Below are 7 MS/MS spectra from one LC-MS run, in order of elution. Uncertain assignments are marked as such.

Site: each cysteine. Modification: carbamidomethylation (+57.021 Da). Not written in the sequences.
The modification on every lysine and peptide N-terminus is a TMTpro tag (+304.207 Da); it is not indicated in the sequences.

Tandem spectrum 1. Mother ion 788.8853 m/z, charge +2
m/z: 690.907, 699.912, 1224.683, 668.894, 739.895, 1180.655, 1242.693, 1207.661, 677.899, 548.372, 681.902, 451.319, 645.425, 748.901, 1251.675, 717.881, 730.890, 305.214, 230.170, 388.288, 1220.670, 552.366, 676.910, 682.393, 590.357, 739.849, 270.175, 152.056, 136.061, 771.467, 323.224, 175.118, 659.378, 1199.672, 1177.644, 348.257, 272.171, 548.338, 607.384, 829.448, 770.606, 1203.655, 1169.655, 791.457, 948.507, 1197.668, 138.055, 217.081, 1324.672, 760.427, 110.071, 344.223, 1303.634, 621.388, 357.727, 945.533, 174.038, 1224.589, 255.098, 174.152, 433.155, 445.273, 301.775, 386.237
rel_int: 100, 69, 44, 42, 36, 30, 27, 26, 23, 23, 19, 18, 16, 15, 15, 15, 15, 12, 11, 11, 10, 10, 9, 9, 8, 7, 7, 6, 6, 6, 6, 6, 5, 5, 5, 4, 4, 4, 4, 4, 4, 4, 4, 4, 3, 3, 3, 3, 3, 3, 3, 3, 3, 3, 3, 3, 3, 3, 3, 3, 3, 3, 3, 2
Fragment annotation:
* 739.895 = precursor-H3PO4(2+)
* 451.319 = y1
* 305.214 = whole tag
* 552.366 = y2
* 590.357 = b2
* 659.378 = b3-H3PO4
* 760.427 = b4-H3PO4
* 621.388 = y3-H3PO4
Putative peptide: ERS[Phospho]TS[Phospho]TK
Confidence: 70%
Next best: ERST[Phospho]S[Phospho]TK (20%)
The peaks do not settle the modification site.
From protein: Splicing regulatory glutamine/lysine-rich protein 1 (Srek1, Q8BZX4)

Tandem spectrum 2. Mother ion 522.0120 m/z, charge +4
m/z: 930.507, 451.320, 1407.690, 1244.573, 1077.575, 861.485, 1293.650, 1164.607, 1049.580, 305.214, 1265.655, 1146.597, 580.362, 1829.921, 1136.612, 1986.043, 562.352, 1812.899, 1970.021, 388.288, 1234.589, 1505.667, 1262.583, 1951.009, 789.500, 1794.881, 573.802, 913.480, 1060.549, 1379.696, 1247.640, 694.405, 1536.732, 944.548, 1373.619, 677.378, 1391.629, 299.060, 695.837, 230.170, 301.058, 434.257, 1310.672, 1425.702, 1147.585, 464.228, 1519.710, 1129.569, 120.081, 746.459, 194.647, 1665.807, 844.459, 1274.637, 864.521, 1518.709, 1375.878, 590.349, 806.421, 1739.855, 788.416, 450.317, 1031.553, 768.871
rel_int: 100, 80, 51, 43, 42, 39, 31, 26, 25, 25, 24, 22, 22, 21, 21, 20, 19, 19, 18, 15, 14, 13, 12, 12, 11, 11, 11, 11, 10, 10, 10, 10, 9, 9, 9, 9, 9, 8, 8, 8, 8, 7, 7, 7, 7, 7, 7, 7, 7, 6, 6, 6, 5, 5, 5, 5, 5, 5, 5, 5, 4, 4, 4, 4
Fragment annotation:
* 930.507 = b5-H3PO4
* 451.320 = y1
* 1407.690 = b9-H3PO4
* 1244.573 = b7-H2O
* 1077.575 = b6-H3PO4
* 861.485 = b4
* 1293.650 = b8-H3PO4
* 1164.607 = b7-H3PO4
* 305.214 = whole tag
* 580.362 = y2
* 562.352 = y2-H2O
* 1234.589 = a7
* 1505.667 = b9
* 1262.583 = b7
* 694.405 = y3
* 1536.732 = b10-H3PO4
* 1373.619 = b8-H2O
* 677.378 = y3-NH3
* 1391.629 = b8
* 434.257 = b1
* 120.081 = imm F
* 746.459 = b3
* 844.459 = b4-NH3
* 806.421 = y4-NH3
* 768.871 = b10-H3PO4(2+)
Putative peptide: ERRDS[Phospho]FSENEK
Confidence: 70%
Next best: ERRDSFS[Phospho]ENEK (30%)
The peaks do not settle the modification site.

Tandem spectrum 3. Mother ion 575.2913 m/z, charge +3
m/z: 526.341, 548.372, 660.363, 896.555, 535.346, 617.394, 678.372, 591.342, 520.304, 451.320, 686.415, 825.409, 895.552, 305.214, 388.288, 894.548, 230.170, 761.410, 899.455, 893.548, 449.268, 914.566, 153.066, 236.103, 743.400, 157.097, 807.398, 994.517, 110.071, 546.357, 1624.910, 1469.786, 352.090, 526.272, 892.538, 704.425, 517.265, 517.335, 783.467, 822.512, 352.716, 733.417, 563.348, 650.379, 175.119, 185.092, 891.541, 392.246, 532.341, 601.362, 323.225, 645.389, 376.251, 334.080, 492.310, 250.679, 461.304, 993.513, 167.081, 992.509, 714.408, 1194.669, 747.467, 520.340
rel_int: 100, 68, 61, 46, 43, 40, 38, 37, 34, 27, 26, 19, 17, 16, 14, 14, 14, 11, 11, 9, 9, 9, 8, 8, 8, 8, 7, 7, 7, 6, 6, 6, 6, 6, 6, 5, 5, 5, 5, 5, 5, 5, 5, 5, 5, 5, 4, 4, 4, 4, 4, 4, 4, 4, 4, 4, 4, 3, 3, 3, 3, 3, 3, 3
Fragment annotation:
* 548.372 = y2
* 660.363 = b5-H2O
* 617.394 = y3-H3PO4
* 678.372 = b5
* 591.342 = b4
* 520.304 = b3
* 451.320 = y1
* 825.409 = b6
* 305.214 = whole tag
* 761.410 = b6-CH4SO
* 899.455 = y5
* 449.268 = b2
* 157.097 = internal PS-CO
* 807.398 = b6-H2O
* 352.090 = internal PSS[Phospho]
* 704.425 = y4-H3PO4
* 352.716 = y4-H3PO4(2+)
* 563.348 = a4
* 650.379 = a5
* 185.092 = internal PS
* 392.246 = b1
* 334.080 = internal PSS[Phospho]-H2O
* 492.310 = a3
* 167.081 = internal PS-H2O
Putative peptide: SGAASM[Oxidation]PSS[Phospho]PK
Confidence: 98%
Mods: oxidation on M6 and phosphorylation on S9; Calculated monoisotopic mass: 1722.8509 Da; Bond coverage: 8 of 10; From protein: Pleckstrin homology-like domain family B member 2 (Phldb2, Q8K1N2); Stretches of unproven order: P7-S9

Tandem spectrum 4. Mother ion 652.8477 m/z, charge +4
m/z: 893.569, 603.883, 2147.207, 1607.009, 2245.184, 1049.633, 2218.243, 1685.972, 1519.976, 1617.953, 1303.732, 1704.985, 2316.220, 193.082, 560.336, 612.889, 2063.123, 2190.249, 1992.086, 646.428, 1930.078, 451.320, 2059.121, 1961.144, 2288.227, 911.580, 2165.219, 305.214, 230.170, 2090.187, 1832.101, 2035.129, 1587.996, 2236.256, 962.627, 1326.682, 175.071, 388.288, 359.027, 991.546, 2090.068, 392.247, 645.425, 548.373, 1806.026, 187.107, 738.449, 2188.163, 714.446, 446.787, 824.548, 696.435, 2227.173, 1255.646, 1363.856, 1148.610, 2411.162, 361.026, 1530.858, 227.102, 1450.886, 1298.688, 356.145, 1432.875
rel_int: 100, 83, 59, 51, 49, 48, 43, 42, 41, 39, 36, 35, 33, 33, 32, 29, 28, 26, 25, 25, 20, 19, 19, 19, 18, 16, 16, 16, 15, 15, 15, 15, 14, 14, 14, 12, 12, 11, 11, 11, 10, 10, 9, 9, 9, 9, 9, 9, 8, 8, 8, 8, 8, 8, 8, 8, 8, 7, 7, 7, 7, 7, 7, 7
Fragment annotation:
* 893.569 = b3-H3PO4
* 1607.009 = b7-H3PO4
* 1519.976 = b6-H3PO4
* 1617.953 = b6
* 1704.985 = b7
* 193.082 = y2
* 305.214 = whole tag
* 175.071 = y2-H2O
* 991.546 = b3
* 392.247 = b1
* 714.446 = internal PPKS
* 824.548 = b2
* 356.145 = internal PEE
Putative peptide: SKS[Phospho]PPKSPEEEGAVSS
Confidence: 65%
Next best: SKSPPKS[Phospho]PEEEGAVSS (25%)
The peaks do not settle the modification site.
From protein: Serine/arginine-rich splicing factor 2 (Srsf2, Q62093)

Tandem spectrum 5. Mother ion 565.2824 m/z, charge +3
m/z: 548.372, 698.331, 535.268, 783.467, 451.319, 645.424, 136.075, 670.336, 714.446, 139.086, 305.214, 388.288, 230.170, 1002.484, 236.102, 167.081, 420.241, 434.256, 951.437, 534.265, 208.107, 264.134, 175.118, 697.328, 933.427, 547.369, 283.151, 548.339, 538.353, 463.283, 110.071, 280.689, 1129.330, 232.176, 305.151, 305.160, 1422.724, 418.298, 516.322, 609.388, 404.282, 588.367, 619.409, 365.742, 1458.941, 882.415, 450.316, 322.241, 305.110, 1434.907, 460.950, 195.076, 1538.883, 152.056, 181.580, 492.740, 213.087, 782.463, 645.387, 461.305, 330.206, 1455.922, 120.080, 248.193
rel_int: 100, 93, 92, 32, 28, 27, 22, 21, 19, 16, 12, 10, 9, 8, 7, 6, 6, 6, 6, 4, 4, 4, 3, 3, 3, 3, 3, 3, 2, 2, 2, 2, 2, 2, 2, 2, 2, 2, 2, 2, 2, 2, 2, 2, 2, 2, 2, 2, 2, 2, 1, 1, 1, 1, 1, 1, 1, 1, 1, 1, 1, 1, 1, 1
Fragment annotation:
* 548.372 = y2
* 698.331 = b3
* 535.268 = b2
* 451.319 = y1
* 645.424 = y3
* 136.075 = imm Y
* 670.336 = a3
* 714.446 = y4-H3PO4
* 305.214 = whole tag
* 420.241 = b1
* 951.437 = b6-H3PO4
* 882.415 = b5
Putative peptide: DDYPSS[Phospho]PPK
Confidence: 98%
Mods: phosphorylation on S6; Calculated monoisotopic mass: 1692.8257 Da; Bond coverage: 7 of 8; From protein: SUMO-conjugating enzyme UBC9 (Ube2i, P63280); Stretches of unproven order: P4-S5

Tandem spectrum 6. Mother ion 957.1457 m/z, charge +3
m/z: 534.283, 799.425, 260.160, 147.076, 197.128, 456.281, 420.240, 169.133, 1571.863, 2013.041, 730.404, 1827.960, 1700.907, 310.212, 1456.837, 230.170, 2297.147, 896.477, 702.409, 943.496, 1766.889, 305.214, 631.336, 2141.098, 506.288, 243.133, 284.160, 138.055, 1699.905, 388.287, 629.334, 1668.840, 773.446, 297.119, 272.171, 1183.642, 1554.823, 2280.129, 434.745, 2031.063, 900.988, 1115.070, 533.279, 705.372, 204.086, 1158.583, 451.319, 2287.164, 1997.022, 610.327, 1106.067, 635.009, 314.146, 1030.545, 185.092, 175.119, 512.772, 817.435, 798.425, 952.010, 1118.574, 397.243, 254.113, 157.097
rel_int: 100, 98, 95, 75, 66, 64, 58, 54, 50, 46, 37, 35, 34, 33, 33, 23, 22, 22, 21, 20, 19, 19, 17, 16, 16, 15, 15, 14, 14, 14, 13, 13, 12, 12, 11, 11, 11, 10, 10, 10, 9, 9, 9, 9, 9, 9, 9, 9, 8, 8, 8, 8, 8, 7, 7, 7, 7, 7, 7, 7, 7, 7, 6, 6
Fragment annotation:
* 534.283 = b2
* 799.425 = b5-H3PO4
* 260.160 = y2
* 147.076 = y1
* 197.128 = internal PV
* 456.281 = y4
* 420.240 = b1
* 169.133 = internal PV-CO
* 1571.863 = b9-H3PO4
* 730.404 = b4
* 1700.907 = b10-H3PO4
* 310.212 = internal PVL
* 1456.837 = b8-H3PO4
* 896.477 = b6-H3PO4
* 702.409 = a4
* 305.214 = whole tag
* 631.336 = b3
* 2141.098 = y17-H3PO4
* 506.288 = a2
* 243.133 = y2-NH3
* 284.160 = internal SPV
* 773.446 = internal PQKD
* 1554.823 = b8
* 1115.070 = b15-H3PO4(2+)
* 1158.583 = b16-H3PO4(2+)
* 314.146 = internal QGQ
* 1030.545 = internal PQKDEQ
* 185.092 = internal SP
* 397.243 = internal SPVL
* 157.097 = internal SP-CO
Putative peptide: DNPVS[Phospho]PQKDEQGQQSSPVLQ
Confidence: 98%
Mods: phosphorylation on S5; Calculated monoisotopic mass: 2868.4152 Da; Bond coverage: 8 of 19; From protein: tRNA methyltransferase 10 homolog A (Trmt10a, A0A0R4J205); Stretches of unproven order: S5-K8, D9-S16, P17-V18

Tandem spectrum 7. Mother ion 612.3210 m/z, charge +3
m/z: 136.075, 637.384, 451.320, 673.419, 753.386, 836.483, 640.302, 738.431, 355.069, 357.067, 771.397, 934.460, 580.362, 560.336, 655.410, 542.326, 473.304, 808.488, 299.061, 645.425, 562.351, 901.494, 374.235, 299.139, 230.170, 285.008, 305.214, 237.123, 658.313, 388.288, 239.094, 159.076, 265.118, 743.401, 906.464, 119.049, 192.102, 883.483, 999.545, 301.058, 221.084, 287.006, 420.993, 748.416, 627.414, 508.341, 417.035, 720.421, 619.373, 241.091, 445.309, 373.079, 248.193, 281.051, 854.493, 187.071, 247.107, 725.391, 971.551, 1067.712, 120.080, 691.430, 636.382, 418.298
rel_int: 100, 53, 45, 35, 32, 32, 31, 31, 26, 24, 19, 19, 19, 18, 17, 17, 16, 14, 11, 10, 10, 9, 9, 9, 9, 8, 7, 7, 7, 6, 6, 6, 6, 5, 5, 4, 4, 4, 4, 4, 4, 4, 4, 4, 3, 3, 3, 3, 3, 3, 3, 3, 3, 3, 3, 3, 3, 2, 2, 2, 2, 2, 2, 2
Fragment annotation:
* 136.075 = imm Y
* 637.384 = y3
* 451.320 = y1
* 673.419 = b4-H3PO4
* 753.386 = b4-H2O
* 836.483 = b5-H3PO4
* 640.302 = b3-H2O
* 738.431 = y4
* 771.397 = b4
* 934.460 = b5
* 580.362 = y2
* 560.336 = b3-H3PO4
* 473.304 = b2-H3PO4
* 562.351 = y2-H2O
* 901.494 = y5
* 305.214 = whole tag
* 237.123 = internal YT-CO
* 658.313 = b3
* 159.076 = internal TG
* 265.118 = internal YT
* 743.401 = a4
* 906.464 = a5
* 883.483 = y5-H2O
* 999.545 = b6-H3PO4
* 720.421 = y4-H2O
* 619.373 = y3-H2O
* 187.071 = internal GE
* 247.107 = internal YT-H2O
Putative peptide: S[Phospho]VSLYYTGEK
Confidence: 99%
Mods: phosphorylation on S1; Calculated monoisotopic mass: 1833.9411 Da; Bond coverage: 7 of 9; From protein: Nucleolin (Ncl, P09405); Stretches of unproven order: S1-S3

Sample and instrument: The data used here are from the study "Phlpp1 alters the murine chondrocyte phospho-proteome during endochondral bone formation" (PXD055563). The sample derives from Mus musculus. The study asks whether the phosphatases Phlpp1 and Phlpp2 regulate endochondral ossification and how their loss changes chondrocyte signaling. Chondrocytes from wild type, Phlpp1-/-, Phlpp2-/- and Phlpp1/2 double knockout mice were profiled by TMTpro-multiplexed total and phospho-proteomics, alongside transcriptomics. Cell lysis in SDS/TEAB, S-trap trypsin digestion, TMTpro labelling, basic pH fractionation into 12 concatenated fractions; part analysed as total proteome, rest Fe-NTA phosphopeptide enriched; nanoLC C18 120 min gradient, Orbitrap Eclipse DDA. Recorded for this sample: material: chondrocytes; extract: phosphopeptide enriched (Fe-NTA); fraction: 11. Digestion was done with trypsin.